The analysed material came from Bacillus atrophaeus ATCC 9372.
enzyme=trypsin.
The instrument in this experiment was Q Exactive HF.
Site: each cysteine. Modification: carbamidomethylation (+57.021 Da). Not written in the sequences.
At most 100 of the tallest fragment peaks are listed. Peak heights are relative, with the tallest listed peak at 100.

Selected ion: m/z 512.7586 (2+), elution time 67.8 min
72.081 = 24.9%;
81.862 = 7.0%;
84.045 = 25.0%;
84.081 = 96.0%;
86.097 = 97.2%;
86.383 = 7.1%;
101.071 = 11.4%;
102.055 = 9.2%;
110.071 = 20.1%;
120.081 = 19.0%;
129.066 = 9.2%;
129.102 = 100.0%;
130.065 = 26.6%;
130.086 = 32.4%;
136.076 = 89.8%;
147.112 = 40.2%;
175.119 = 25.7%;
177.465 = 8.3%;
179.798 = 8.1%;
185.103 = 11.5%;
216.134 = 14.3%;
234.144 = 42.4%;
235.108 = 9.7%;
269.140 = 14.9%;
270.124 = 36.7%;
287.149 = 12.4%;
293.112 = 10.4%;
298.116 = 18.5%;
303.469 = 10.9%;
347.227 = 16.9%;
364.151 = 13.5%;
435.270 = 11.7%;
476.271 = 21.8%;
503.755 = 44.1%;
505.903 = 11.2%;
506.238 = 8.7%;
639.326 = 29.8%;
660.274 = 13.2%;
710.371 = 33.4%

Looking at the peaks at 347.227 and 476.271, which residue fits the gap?
Measured gap 129.044 versus residue mass 129.043: a match to glutamate (E).

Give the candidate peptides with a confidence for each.
QWAYELSK, 0.99

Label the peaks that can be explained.
y1+ = 147.112, y2+ = 234.144, y3+ = 347.227, y4+ = 476.271, y6+ = 710.371, y1-H2O+ = 129.102, y1-NH3+ = 130.086, y2-H2O+ = 216.134, b2-NH3+ = 298.116, b5-H2O+ = 660.274, a1+ = 101.071, a2+ = 287.149, precursor-H2O++ = 503.755, internal AY = 235.108, internal YE = 293.112, internal AYE = 364.151, imm. E-H2O = 84.045, imm. K-NH3 = 84.081, imm. L/I = 86.097, imm. E = 102.055, imm. Y = 136.076

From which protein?
succinate dehydrogenase (sdhB, A0ABM5LZN8), residues 147 to 154.

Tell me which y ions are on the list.
y1, y2, y3, y4 and y6.

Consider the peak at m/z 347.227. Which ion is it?
m/z 347.227 is assigned as y3+, that is, the last 3 residues (LSK), charge 1+.